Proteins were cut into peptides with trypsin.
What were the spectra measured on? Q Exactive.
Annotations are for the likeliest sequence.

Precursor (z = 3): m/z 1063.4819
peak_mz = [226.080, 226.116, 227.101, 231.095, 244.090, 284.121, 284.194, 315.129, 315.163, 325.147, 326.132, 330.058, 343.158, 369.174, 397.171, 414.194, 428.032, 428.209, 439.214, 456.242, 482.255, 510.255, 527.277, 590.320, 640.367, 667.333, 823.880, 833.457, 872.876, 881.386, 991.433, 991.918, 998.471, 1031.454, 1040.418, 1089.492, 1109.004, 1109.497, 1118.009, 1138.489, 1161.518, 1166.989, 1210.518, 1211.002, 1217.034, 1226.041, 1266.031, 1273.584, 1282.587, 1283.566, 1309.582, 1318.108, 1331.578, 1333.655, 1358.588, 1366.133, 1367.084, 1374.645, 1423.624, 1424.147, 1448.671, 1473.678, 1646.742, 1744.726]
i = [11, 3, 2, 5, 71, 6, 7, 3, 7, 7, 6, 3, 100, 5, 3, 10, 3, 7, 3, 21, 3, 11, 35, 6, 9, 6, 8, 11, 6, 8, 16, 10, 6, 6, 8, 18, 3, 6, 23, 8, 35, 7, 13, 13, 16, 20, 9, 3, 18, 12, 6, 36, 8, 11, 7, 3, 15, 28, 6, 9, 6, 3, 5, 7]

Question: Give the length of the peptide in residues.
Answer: 29 residues in total.

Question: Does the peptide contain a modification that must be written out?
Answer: Yes: phosphorylation on S15.

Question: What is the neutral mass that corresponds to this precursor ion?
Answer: Computed: 3187.424 Da. Method: (m/z − 1.00728) × 3.

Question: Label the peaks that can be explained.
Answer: b3 = 343.158; b2 = 244.090; y25-H3PO4++ = 1318.108; b5 = 527.277; y22-H3PO4++ = 1161.518; y26-H3PO4++ = 1374.645; y21-H3PO4++ = 1118.009; b4 = 456.242; y23-H3PO4++ = 1226.041; y24-H3PO4++ = 1282.587; y20-H3PO4++ = 1089.492; y18-H3PO4++ = 991.433; y25++ = 1367.084; y22++ = 1210.518; y8 = 833.457; b5-NH3 = 510.255; y12 = 1333.655; b2-H2O = 226.080; y23-H2O++ = 1266.031; b6 = 640.367; y18++ = 1040.418; y15-H3PO4++ = 823.880; y20++ = 1138.489; y24++ = 1331.578; y16-H3PO4++ = 881.386; a3 = 315.163; internal VIA = 284.194; y15 = 1744.726; b3-H2O = 325.147; y21++ = 1166.989; y25-NH3++ = 1358.588; y13 = 1448.671; y15++ = 872.876; y6 = 590.320; y26++ = 1423.624; b3-NH3 = 326.132; y12++ = 667.333; y15-H3PO4 = 1646.742; b4-NH3 = 439.214

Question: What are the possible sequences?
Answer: NEVIAIESGPVGYDS[Phospho]EDELEESRGTLGSR (very strong)

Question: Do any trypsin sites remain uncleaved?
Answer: The sequence shows 1: after R23.

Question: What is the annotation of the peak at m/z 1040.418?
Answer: The identity of the m/z 1040.418 peak is y18++: the last 18 residues (GYDSEDELEESRGTLGSR), charge 2+.